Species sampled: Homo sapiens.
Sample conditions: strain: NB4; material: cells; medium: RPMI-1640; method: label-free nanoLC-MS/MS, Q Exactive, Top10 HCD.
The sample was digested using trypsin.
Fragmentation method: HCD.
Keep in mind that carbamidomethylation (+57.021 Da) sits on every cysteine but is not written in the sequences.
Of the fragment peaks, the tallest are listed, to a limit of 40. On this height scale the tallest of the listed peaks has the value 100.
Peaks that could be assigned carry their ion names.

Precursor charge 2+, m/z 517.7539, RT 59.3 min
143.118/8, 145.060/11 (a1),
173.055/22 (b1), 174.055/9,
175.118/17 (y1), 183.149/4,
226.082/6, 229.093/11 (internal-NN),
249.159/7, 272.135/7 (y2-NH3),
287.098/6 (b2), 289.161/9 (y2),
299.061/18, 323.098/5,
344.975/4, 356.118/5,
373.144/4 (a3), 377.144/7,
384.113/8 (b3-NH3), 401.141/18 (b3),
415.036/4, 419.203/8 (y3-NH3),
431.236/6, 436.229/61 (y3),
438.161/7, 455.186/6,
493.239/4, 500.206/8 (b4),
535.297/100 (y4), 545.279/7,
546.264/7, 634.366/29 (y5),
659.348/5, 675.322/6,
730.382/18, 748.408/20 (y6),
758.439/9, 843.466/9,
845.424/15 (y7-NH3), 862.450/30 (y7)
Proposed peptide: (carb)-ENNVVFNR
Estimated probability: 0.99
Modifications: carbamylation on the N-terminus | Molecular formula: C43H67N15O15 | Precursor error: -0.8 ppm | Intensity explained: 70% | Backbone bonds with an ion: 7 of 7 | Organism: Homo sapiens